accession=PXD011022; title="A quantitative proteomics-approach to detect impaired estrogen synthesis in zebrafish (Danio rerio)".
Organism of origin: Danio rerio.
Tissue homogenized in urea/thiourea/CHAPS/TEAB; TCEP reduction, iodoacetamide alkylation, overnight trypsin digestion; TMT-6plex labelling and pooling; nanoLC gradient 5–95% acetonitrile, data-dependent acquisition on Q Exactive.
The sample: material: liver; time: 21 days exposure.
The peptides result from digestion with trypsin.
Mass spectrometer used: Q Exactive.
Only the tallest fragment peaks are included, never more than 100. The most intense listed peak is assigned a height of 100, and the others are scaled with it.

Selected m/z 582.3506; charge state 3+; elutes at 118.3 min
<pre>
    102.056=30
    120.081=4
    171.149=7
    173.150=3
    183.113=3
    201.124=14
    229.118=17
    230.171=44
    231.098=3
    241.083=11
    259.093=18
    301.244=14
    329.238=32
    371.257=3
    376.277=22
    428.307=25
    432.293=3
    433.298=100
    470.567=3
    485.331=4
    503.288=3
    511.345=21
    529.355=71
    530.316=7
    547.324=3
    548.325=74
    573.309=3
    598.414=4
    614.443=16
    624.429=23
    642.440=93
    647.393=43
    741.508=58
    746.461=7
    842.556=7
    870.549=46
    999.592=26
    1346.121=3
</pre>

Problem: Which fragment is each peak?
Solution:
* 102.056 = Imm-E
* 183.113 = int VT-H2O
* 201.124 = int VT
* 229.118 = int VE
* 230.171 = whole tag
* 231.098 = int EE-CO
* 241.083 = int EE-H2O
* 259.093 = int EE
* 301.244 = a1
* 329.238 = b1
* 376.277 = y1
* 428.307 = b2
* 433.298 = y2
* 511.345 = b3-H2O
* 529.355 = b3
* 530.316 = y3-H2O
* 548.325 = y3
* 614.443 = a4
* 624.429 = b4-H2O
* 642.440 = b4
* 647.393 = y4
* 741.508 = b5
* 746.461 = y5
* 842.556 = a6
* 870.549 = b6
* 999.592 = b7

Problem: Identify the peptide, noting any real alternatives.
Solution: [+229.1629]-VVTIVEEVVDGK[+229.1629] (secure, 99%)

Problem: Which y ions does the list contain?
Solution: y1, y2, y3, y4 and y5.

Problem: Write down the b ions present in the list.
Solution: b1, b2, b3, b4, b5, b6 and b7.

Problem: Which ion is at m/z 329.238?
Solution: The ion at m/z 329.238 is b1, corresponding to the first residue (V), charge 1+.